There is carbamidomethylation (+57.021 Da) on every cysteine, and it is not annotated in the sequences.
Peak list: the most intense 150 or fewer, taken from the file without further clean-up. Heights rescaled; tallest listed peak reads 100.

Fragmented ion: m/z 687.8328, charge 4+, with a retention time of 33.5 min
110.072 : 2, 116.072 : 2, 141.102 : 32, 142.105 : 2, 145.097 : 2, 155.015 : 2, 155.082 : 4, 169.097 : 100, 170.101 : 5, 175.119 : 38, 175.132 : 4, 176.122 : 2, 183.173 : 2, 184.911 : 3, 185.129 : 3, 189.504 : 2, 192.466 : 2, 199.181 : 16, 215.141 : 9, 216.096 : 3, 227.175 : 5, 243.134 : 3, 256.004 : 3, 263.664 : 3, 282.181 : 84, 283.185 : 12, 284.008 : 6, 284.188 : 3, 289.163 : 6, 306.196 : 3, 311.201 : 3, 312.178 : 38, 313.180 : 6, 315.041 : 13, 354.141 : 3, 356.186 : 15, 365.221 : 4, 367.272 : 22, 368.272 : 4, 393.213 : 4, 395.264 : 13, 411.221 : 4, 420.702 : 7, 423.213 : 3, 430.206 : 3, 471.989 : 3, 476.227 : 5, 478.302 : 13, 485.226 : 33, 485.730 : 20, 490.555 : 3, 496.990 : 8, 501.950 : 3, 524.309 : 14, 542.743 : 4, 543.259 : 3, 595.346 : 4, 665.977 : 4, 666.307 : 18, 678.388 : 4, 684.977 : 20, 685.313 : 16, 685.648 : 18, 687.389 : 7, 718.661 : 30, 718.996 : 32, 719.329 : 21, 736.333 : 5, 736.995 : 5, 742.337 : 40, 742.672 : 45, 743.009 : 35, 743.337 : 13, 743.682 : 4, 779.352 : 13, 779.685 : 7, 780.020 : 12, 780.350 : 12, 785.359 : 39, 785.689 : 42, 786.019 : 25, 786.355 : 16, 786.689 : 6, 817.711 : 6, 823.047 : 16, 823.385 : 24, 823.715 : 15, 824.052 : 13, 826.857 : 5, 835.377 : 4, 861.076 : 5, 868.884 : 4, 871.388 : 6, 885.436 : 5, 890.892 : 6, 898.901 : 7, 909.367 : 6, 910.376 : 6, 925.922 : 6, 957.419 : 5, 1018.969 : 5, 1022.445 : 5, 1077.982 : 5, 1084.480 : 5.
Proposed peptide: PALLEATGGAAGAGGAGRGEDEENREHR (firm, 99%)
Share of listed intensity explained: 70% | Cleavages seen: 14 of 27 | Species: Homo sapiens | Measured neutral mass: 2747.302 Da
Fragment ions: 175.119 is y1, 312.178 is y2, 356.186 is y5^2+, 485.226 is y7^2+, 1084.480 is y8, 542.743 is y8^2+, 742.337 is y12^2+, 898.901 is y17^2+, 665.977 is y20^3+, 684.977 is y21^3+, 718.661 is y22^3+, 785.359 is y24^3+, 823.047 is y25^3+, 169.097 is b2, 282.181 is b3, 395.264 is b4, 524.309 is b5, 595.346 is b6, 423.213 is y3-H2O, 678.388 is b7-H2O, 141.102 is a2, 367.272 is a4, 185.129 is AL internal, 199.181 is LL-CO internal, 215.141 is LE-CO internal, 216.096 is TGG internal, 227.175 is LL internal, 243.134 is LE internal, 110.072 is immonium H, 142.105 is a2 isotope, 170.101 is b2 isotope, 176.122 is y1 isotope, 283.185 is b3 isotope, 284.188 is b3 2nd isotope, 313.180 is y2 isotope, 368.272 is a4 isotope, 485.730 is y7^2+ isotope, 685.313 is y21^3+ isotope, 685.648 is y21^3+ 2nd isotope, 718.996 is y22^3+ isotope, 719.329 is y22^3+ 2nd isotope, 785.689 is y24^3+ isotope, 786.019 is y24^3+ 2nd isotope, 786.355 is y24^3+ 3rd isotope, 823.385 is y25^3+ isotope, 823.715 is y25^3+ 2nd isotope, 824.052 is y25^3+ 3rd isotope

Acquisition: Organism of origin: Homo sapiens. Peptides were fragmented with HCD.